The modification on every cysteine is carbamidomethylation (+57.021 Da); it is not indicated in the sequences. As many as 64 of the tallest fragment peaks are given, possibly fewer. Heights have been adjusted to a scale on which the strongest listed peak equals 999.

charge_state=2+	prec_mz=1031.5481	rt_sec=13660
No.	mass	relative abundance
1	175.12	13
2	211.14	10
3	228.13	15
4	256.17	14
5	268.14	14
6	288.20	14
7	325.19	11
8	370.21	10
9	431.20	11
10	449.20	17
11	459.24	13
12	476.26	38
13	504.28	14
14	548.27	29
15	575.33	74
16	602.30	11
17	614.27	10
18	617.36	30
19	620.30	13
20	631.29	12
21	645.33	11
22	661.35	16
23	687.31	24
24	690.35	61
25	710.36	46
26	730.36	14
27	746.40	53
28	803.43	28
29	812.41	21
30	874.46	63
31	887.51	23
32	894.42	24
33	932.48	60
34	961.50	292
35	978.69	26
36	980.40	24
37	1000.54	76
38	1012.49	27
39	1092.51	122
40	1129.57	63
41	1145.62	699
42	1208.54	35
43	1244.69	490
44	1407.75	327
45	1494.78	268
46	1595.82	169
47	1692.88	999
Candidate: AALNPTSYVLASQELSELR, 99%
Formula: C90H148N24O31 | Precursor mass error: +3.6 ppm | Intensity explained: 80% | Protein: WD domain, G-beta repeat-containing protein (BN1205_083310, B9PTP8) | Residues: 20-38 | Observed mass: 2061.082 Da
Peak assignments:
- y1 +R, 175.12
- y2 +L, 288.20
- y4 +SE, 504.28
- y5 +L, 617.36
- y6 +E, 746.40
- y7 +Q, 874.46
- y8 +S, 961.50
- y10 +LA, 1145.62
- y11 +V, 1244.69
- y12 +Y, 1407.75
- y13 +S, 1494.78
- y14 +T, 1595.82
- y15 +P, 1692.88
- b3 +AAL, 256.17
- b4 +N, 370.21
- internal LN, 228.13
- internal LNP, 325.19
- internal PTSY, 449.20
- internal PTSYV, 548.27
- internal PTSYVL, 661.35

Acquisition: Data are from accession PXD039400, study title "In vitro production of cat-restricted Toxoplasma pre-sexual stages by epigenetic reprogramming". The study's record names Homo sapiens and Toxoplasma gondii RH. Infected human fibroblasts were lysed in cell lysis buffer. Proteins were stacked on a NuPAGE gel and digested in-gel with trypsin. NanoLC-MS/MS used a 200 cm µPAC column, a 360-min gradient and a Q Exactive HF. Enzymatic digestion was performed using trypsin. Spectra from Q Exactive HF.